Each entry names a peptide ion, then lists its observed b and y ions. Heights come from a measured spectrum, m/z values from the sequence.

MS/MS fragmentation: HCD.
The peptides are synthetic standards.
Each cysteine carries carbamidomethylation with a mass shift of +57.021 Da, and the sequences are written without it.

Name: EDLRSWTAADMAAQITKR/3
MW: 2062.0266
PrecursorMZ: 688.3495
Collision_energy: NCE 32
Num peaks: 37
175.119 285 y1+
245.077 59 b2+
259.176 24 y4++
303.214 83 y2+
323.206 83 y5++
358.724 274 y6++
394.243 262 y7++
404.262 392 y3+
444.714 83 b7++
459.763 285 y8++
480.233 119 b8++
514.262 59 b4+
515.751 71 b9++
517.277 107 y9++
517.346 452 y4+
552.795 107 y10++
573.265 476 b10++
588.314 48 y11++
601.294 59 b5+
638.785 83 b11++
645.404 583 y5+
674.304 59 b12++
709.822 24 b13++
716.441 999 y6+
775.393 36 y14++
787.478 678 y7+
888.421 155 b7+
918.519 202 y8+
959.458 178 b8+
1030.495 95 b9+
1033.546 238 y9+
1104.583 95 y10+
1145.522 595 b10+
1175.620 48 y11+
1276.563 83 b11+
1347.600 48 b12+
1418.637 48 b13+

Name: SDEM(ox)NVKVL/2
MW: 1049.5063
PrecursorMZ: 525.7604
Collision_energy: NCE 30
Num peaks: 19
132.102 699 y1+
203.066 659 b2+
231.170 629 y2+
332.109 190 b3+
359.265 829 y3+
410.679 250 b7++
424.731 110 y7++
458.334 130 y4+
460.213 100 b8++
479.144 150 b4+
482.244 70 y8++
572.377 260 y5+
593.187 220 b5+
692.256 999 b6+
719.412 270 y6+
820.351 340 b7+
848.455 320 y7+
919.419 480 b8+
963.482 70 y8+

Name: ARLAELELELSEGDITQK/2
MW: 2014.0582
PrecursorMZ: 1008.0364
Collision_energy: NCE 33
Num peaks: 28
147.113 333 y1+
228.146 111 b2+
275.171 333 y2+
376.219 943 y3+
412.267 55 b4+
489.303 555 y4+
513.285 111 b9++
541.309 222 b5+
569.827 55 b10++
604.330 111 y5+
654.393 111 b6+
661.352 333 y6+
763.888 166 b14++
783.436 444 b7+
790.394 111 y7+
870.954 166 b16++
877.426 278 y8+
896.520 389 b8+
990.510 389 y9+
1025.563 888 b9+
1119.553 111 y10+
1138.647 555 b10+
1225.679 278 b11+
1354.721 278 b12+
1411.743 111 b13+
1526.770 999 b14+
1639.854 166 b15+
1740.901 111 b16+

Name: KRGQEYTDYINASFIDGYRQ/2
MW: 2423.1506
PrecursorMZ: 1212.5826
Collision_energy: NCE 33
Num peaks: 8
285.203 64 b2+
523.262 999 y4+
599.326 85 b5+
638.289 21 y5+
978.464 319 b8+
1139.548 64 b19++
1170.554 21 y10+
1446.701 64 y12+

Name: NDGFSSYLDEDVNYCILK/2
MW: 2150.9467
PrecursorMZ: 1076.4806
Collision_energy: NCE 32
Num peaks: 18
147.113 130 y1+
230.077 999 b2+
260.197 220 y2+
287.099 809 b3+
373.281 80 y3+
434.167 170 b4+
521.199 90 b5+
533.312 460 y4+
696.375 320 y5+
810.418 430 y6+
909.486 280 y7+
1024.513 270 y8+
1153.556 300 y9+
1268.583 709 y10+
1381.667 629 y11+
1544.730 250 y12+
1631.762 250 y13+
1718.794 270 y14+

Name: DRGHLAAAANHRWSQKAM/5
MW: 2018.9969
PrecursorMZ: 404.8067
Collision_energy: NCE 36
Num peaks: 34
150.058 450 y1+
221.095 80 y2+
233.611 480 b4++
272.135 60 b2+
290.154 589 b5++
325.672 899 b6++
329.157 80 b3+
348.512 80 y8+++
349.190 80 y3+
361.191 859 b7++
372.188 10 b11+++
386.526 10 y9+++
396.709 250 b8++
410.205 30 y10+++
424.222 20 b12+++
432.228 40 b9++
433.884 30 y11+++
453.734 30 y7++
457.563 30 y12+++
466.216 999 b4+
477.249 20 y4+
481.242 10 y13+++
489.249 20 b10++
515.259 20 b14+++
522.264 50 y8++
557.945 10 b15+++
564.281 10 y5+
579.300 70 b5+
614.804 30 y10++
650.337 70 b6+
685.841 30 y12++
721.374 40 b7+
792.411 20 b8+
863.448 10 b9+

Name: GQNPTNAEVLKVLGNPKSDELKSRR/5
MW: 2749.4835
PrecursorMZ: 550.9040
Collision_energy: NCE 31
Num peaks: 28
175.119 175 y1+
186.087 999 b2+
300.130 175 b3+
330.219 123 y5++
394.741 158 y6++
405.898 123 y10+++
418.252 18 y3+
462.920 35 y12+++
495.770 140 y8++
500.614 88 y13+++
533.637 175 y14+++
559.817 53 y9++
576.336 210 y15+++
608.344 193 y10++
647.053 105 y17+++
665.365 53 y11++
690.067 140 y18+++
693.876 421 y12++
711.391 18 b14++
713.746 158 y19+++
750.418 333 y13++
751.761 298 y20+++
785.443 368 y21+++
799.952 333 y14++
817.794 53 y22+++
864.000 88 y15++
920.542 70 y16++
970.076 18 y17++

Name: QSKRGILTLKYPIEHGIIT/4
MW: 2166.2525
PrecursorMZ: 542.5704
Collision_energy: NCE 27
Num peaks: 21
120.066 393 y1+
233.150 202 y2+
430.263 32 b11+++
440.250 53 y8++
442.769 11 b8++
499.311 42 b9++
500.308 11 b13+++
521.782 11 y9++
563.359 106 b10++
589.009 74 b15+++
608.016 999 b16+++
608.696 383 y16+++
644.890 74 b11++
645.711 882 b17+++
680.405 11 y18+++
683.405 170 b18+++
814.480 21 b14++
879.493 42 y8+
911.520 21 b16++
968.062 21 b17++
997.615 11 b9+

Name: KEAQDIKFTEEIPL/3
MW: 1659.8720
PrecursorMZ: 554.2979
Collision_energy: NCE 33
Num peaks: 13
132.102 50 y1+
229.155 999 y2+
258.145 10 b2+
329.182 20 b3+
457.241 10 b4+
531.285 10 b9++
572.267 50 b5+
595.806 20 b10++
660.328 80 b11++
685.352 100 b6+
702.374 40 y12++
716.870 30 b12++
813.446 20 b7+

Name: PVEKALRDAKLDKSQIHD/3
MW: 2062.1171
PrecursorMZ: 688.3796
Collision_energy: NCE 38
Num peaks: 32
134.045 20 y1+
197.128 370 b2+
271.104 999 y2+
326.171 130 b3+
384.188 110 y3+
454.266 30 b4+
455.261 30 b8++
478.246 10 y8++
512.246 20 y4+
525.303 30 b5+
554.827 70 b10++
577.812 20 y10++
599.278 100 y5+
611.369 50 b11++
638.387 20 b6+
668.883 80 b12++
727.373 110 y6+
732.930 40 b13++
776.446 40 b14++
805.436 60 y14++
840.476 70 b15++
842.400 60 y7+
869.484 80 y15++
897.018 30 b16++
909.515 90 b8+
934.005 130 y16++
955.484 50 y8+
980.552 20 b9+
983.539 80 y17++
1108.647 60 b10+
1336.758 30 b12+
1551.885 10 b14+

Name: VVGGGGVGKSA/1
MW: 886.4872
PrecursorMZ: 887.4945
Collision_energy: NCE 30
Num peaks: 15
199.144 60 b2+
305.182 200 y3+
313.187 40 b4+
362.203 629 y4+
427.230 999 b6+
461.272 200 y5+
518.293 150 y6+
526.298 490 b7+
575.315 160 y7+
583.320 200 b8+
632.336 160 y8+
689.358 859 y9+
711.415 380 b9+
788.426 210 y10+
798.447 659 b10+